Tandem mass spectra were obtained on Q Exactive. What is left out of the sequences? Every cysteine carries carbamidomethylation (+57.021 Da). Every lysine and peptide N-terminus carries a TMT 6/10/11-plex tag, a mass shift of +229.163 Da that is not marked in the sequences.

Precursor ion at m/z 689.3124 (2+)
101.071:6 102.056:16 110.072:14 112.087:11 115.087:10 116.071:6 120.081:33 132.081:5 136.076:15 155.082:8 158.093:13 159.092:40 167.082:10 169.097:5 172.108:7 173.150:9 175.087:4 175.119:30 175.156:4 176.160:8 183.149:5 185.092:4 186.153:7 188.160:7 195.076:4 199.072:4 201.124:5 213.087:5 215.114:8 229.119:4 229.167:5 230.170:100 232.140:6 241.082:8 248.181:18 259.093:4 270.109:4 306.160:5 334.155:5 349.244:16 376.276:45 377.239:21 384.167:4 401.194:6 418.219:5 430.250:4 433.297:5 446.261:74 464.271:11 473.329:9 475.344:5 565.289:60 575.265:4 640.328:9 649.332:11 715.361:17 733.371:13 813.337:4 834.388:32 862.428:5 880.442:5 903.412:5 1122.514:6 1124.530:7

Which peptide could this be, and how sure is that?
FS(ph)PGDFWGR - confident, 99%

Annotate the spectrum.
175.119 [y1]; 232.140 [y2]; 418.219 [y3]; 565.289 [y4]; 834.388 [y7]; 377.239 [b1]; 813.337 [b5]; 158.093 [y1-NH3]; 215.114 [y2-NH3]; 401.194 [y3-NH3]; 903.412 [y8-H3PO4]; 446.261 [b2-H3PO4]; 715.361 [b5-H3PO4]; 862.428 [b6-H3PO4]; 349.244 [a1]; 640.328 [prec-H3PO4^2+]; 155.082 [int. PG]; 270.109 [int. PGD]; 306.160 [int. FW-CO]; 334.155 [int. FW]; 112.087 [imm. R-NH3]; 120.081 [imm. F]; 159.092 [imm. W]; 230.170 [intact tag]